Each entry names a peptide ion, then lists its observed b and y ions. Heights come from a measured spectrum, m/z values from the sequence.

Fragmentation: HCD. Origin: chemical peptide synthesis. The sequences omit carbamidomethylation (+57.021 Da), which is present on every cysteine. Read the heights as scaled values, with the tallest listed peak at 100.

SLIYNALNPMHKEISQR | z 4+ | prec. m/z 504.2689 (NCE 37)
175.1190; 90% "y1" / 201.1234; 87% "b2" / 254.1486; 8% "y6^3+" / 303.1775; 8% "y2" / 375.8660; 6% "y9^3+"
380.7192; 6% "y6^2+" / 390.2096; 30% "y3" / 449.2487; 71% "y7^2+" / 503.2936; 36% "y4" / 514.7689; 25% "y8^2+"
563.2953; 100% "y9^2+" / 591.3137; 12% "b5" / 620.3168; 39% "y10^2+" / 632.3362; 77% "y5" / 662.3508; 14% "b6"
676.8588; 18% "y11^2+" / 712.3774; 16% "y12^2+" / 760.4312; 72% "y6" / 769.3988; 11% "y13^2+" / 850.9305; 11% "y14^2+"
897.4901; 59% "y7" / 1028.5305; 12% "y8" / 1125.5834; 46% "y9" / 1239.6262; 16% "y10"

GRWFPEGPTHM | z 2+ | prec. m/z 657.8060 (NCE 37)
214.1299; 21% "b2" / 287.1172; 100% "y2" / 400.2092; 13% "b3" / 415.7008; 14% "b7^2+" / 464.2272; 13% "b8^2+"
542.2391; 23% "y5" / 547.2776; 54% "b4" / 768.3345; 36% "y7" / 773.3729; 69% "b6" / 830.3944; 85% "b7"
1028.4949; 68% "b9"

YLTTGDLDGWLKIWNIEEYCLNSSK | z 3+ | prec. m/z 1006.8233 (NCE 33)
147.1128; 17% "y1" / 277.1547; 100% "b2" / 321.1768; 36% "y3" / 378.2024; 25% "b3" / 435.2198; 57% "y4"
548.3038; 40% "y5" / 708.3345; 56% "y6" / 871.3978; 46% "y7" / 948.9799; 16% "y15^2+" / 1000.4404; 46% "y8"
1070.5303; 22% "y17^2+" / 1129.4830; 73% "y9" / 1242.5671; 43% "y10" / 1356.6100; 30% "y11" / 1542.6893; 63% "y12"

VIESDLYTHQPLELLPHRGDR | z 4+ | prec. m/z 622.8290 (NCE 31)
175.1190; 14% "y1" / 213.1598; 30% "b2" / 342.2024; 3% "b3" / 347.1674; 1% "y3" / 369.1937; 4% "y6^2+"
425.7357; 1% "y7^2+" / 434.9141; 1% "y11^3+" / 482.2778; 7% "y8^2+" / 523.2866; 7% "y13^3+" / 544.2613; 2% "b5"
546.7991; 4% "y9^2+" / 556.9691; 6% "y14^3+" / 603.3411; 2% "y10^2+" / 611.3236; 12% "y15^3+" / 649.0182; 13% "y16^3+"
651.8675; 38% "y11^2+" / 687.3606; 9% "y17^3+" / 715.8968; 17% "y12^2+" / 716.3713; 46% "y18^3+" / 737.3801; 3% "y6"
759.3854; 100% "y19^3+" / 784.4262; 25% "y13^2+" / 797.0801; 17% "y20^3+" / 834.9501; 26% "y14^2+" / 916.4818; 15% "y15^2+"
1030.5372; 2% "y17^2+" / 1074.0532; 2% "y18^2+"

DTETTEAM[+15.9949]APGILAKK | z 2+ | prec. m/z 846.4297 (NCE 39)
147.1128; 46% "y1" / 217.0819; 62% "b2" / 275.2078; 34% "y2" / 346.1245; 20% "b3" / 346.2449; 30% "y3"
459.3289; 41% "y4" / 629.4344; 15% "y6" / 726.4872; 100% "y7" / 797.5244; 39% "y8" / 1015.5969; 12% "y10"
1144.6394; 17% "y11"

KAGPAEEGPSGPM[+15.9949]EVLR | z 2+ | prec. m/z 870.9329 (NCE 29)
175.1190; 45% "y1" / 200.1394; 11% "b2" / 257.1608; 17% "b3" / 288.2030; 17% "y2" / 354.2136; 3% "b4"
387.2714; 29% "y3" / 425.2507; 16% "b5" / 501.2579; 5% "y9^2+" / 516.3140; 9% "y4" / 529.7686; 5% "y10^2+"
554.2933; 42% "b6" / 613.2795; 4% "b13^2+" / 658.8112; 4% "y12^2+" / 677.8008; 9% "b14^2+" / 683.3359; 56% "b7"
740.3574; 25% "b8" / 742.8561; 40% "y14^2+" / 760.4022; 16% "y6" / 771.3669; 72% "y15^2+" / 806.8854; 29% "y16^2+"
817.4236; 26% "y7" / 837.4101; 3% "b9" / 904.4557; 7% "y8" / 924.4421; 12% "b10" / 981.4636; 7% "b11"
1001.5084; 57% "y9" / 1058.5299; 100% "y10" / 1187.5725; 43% "y11" / 1316.6151; 14% "y12" / 1354.5944; 4% "b14"
1387.6522; 6% "y13" / 1484.7050; 4% "y14"

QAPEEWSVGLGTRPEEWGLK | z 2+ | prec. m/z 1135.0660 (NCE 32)
147.1128; 11% "y1" / 200.1030; 8% "b2" / 260.1969; 6% "y2" / 297.1557; 3% "b3" / 317.2183; 15% "y3"
503.2976; 20% "y4" / 555.2409; 4% "b5" / 632.3402; 6% "y5" / 671.8593; 3% "y12^2+" / 741.3203; 7% "b6"
764.9095; 4% "y14^2+" / 828.3522; 4% "b7" / 857.9492; 11% "y15^2+" / 858.4356; 25% "y7" / 922.4705; 12% "y16^2+"
927.4207; 3% "b8" / 986.9918; 2% "y17^2+" / 1014.5367; 7% "y8" / 1035.5182; 100% "y18^2+" / 1062.0133; 9% "b19^2+"
1071.0367; 9% "y19^2+" / 1115.5844; 5% "y9" / 1172.6058; 33% "y10" / 1285.6899; 8% "y11" / 1342.7114; 52% "y12"
1411.6964; 3% "b13" / 1441.7798; 16% "y13" / 1528.8118; 28% "y14" / 1714.8911; 14% "y15" / 1843.9337; 5% "y16"

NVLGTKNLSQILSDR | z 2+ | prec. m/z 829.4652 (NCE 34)
175.1190; 36% "y1" / 214.1186; 100% "b2" / 290.1459; 5% "y2" / 327.2027; 23% "b3" / 377.1779; 22% "y3"
384.2242; 10% "b4" / 485.2718; 5% "b5" / 490.2620; 22% "y4" / 587.3329; 17% "y10^2+" / 603.3461; 12% "y5"
613.3668; 2% "b6" / 637.8568; 7% "y11^2+" / 666.3675; 20% "y12^2+" / 722.9095; 50% "y13^2+" / 727.4097; 7% "b7"
731.4046; 12% "y6" / 772.4437; 7% "y14^2+" / 818.4366; 46% "y7" / 840.4938; 4% "b8" / 927.5258; 2% "b9"
931.5208; 31% "y8" / 1045.5636; 67% "y9" / 1055.5844; 2% "b10" / 1168.6685; 1% "b11" / 1173.6586; 26% "y10"
1274.7063; 17% "y11" / 1281.7526; 1% "b12" / 1331.7278; 64% "y12" / 1444.8118; 32% "y13" / 1483.8115; 2% "b14"

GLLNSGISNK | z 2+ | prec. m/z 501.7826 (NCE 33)
147.1128; 35% "y1" / 171.1128; 8% "b2" / 261.1557; 4% "y2" / 348.1878; 9% "y3" / 461.2718; 2% "y4"
518.2933; 5% "y5" / 605.3253; 8% "y6" / 719.3682; 15% "y7" / 832.4523; 9% "y8" / 856.4523; 100% "b9"

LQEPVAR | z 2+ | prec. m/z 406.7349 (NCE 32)
175.1190; 21% "y1" / 221.6423; 14% "y4^2+" / 242.1499; 31% "b2" / 246.1561; 7% "y2" / 345.2245; 4% "y3"
371.1925; 5% "b3" / 442.2773; 100% "y4" / 571.3198; 76% "y5" / 699.3784; 21% "y6"

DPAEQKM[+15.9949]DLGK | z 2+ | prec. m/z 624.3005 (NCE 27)
147.1128; 2% "y1" / 204.1343; 5% "y2" / 213.0870; 2% "b2" / 284.1241; 3% "b3" / 317.2183; 7% "y3"
413.1667; 3% "b4" / 418.2207; 1% "y7^2+" / 432.2453; 1% "y4" / 466.1949; 1% "b8^2+" / 482.7420; 1% "y8^2+"
518.2606; 5% "y9^2+" / 522.7369; 1% "b9^2+" / 541.2253; 2% "b5" / 551.2477; 1% "b10^2+" / 566.7870; 100% "y10^2+"
579.2807; 2% "y5" / 669.3203; 1% "b6" / 707.3756; 2% "y6" / 816.3557; 1% "b7" / 835.4342; 3% "y7"
931.3826; 2% "b8" / 964.4768; 2% "y8" / 1035.5139; 1% "y9" / 1044.4667; 2% "b9" / 1101.4882; 1% "b10"
1132.5667; 1% "y10"

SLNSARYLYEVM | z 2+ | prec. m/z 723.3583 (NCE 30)
150.0583; 37% "y1" / 201.1234; 22% "b2" / 249.1267; 32% "y2" / 315.1663; 3% "b3" / 315.1719; 3% "b6^2+"
378.1693; 1% "y3" / 396.7036; 2% "b7^2+" / 453.2456; 3% "b8^2+" / 534.7773; 4% "b9^2+" / 599.2986; 3% "b10^2+"
629.3365; 9% "b6" / 792.3999; 12% "b7" / 905.4839; 33% "b8" / 973.4811; 3% "y7" / 1044.5183; 3% "y8"
1068.5472; 29% "b9" / 1197.5898; 100% "b10" / 1245.5933; 10% "y10" / 1296.6583; 8% "b11"

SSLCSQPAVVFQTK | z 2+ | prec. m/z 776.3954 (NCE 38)
147.1128; 42% "y1" / 175.0713; 19% "b2" / 248.1605; 54% "y2" / 288.1554; 18% "b3" / 376.2191; 22% "y3"
448.1860; 7% "b4" / 523.2875; 100% "y4" / 622.3559; 56% "y5" / 663.2767; 6% "b6" / 721.4243; 19% "y6"
792.4614; 12% "y7" / 889.5142; 95% "y8" / 1104.6047; 9% "y10" / 1264.6354; 5% "y11"

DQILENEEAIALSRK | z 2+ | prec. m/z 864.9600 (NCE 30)
147.1128; 3% "y1" / 244.0928; 100% "b2" / 303.2139; 3% "y2" / 357.1768; 55% "b3" / 390.2459; 11% "y3"
470.2609; 11% "b4" / 503.3300; 9% "y4" / 565.8118; 3% "y10^2+" / 574.3671; 24% "y5" / 599.3035; 5% "b5"
630.3331; 5% "y11^2+" / 686.8752; 15% "y12^2+" / 687.4512; 8% "y6" / 713.3464; 1% "b6" / 743.4172; 14% "y13^2+"
758.4883; 13% "y7" / 807.4465; 5% "y14^2+" / 842.3890; 3% "b7" / 887.5309; 15% "y8" / 971.4316; 1% "b8"
1016.5735; 12% "y9" / 1042.4688; 2% "b9" / 1130.6165; 27% "y10" / 1259.6591; 25% "y11" / 1372.7430; 16% "y12"
1485.8271; 2% "y13"